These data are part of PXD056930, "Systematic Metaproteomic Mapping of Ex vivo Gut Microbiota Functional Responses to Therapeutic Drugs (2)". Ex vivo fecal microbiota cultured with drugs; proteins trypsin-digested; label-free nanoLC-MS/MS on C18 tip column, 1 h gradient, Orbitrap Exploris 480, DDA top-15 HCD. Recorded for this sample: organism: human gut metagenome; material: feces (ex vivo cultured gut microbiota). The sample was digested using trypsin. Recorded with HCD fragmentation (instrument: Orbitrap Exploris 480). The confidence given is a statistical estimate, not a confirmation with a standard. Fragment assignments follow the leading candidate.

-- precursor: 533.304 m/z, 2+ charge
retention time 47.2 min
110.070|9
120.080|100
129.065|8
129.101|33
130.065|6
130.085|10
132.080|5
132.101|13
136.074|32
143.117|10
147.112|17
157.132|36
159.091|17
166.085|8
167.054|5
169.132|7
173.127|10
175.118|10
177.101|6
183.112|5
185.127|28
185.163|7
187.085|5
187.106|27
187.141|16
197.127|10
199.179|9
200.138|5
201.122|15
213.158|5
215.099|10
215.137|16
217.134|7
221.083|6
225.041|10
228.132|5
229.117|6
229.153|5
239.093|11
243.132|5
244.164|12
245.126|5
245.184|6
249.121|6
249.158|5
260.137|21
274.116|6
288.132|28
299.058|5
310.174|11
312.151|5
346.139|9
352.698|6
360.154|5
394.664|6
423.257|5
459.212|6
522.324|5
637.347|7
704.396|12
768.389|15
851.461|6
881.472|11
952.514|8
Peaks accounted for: 147.112 = y1 +K; 310.174 = y2 +Y; 423.257 = y3 +L; 522.324 = y4 +V; 637.347 = y5 +D; 768.389 = y6 +M; 881.472 = y7 +I; 952.514 = y8 +A; 185.127 = b2 +LA; 129.101 = y1-18; 130.085 = y1-17; 157.132 = a2; 346.139 = int(MDV); 360.154 = int(IMD); 136.074 = imm Y
Best hit: LAIMDVLYK (very strong, 99%)
Share of listed intensity explained: 31% | Bond coverage: 8 of 8 | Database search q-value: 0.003 | Neutral mass: 1064.593 Da | Peptide ends: one end was not made by the enzyme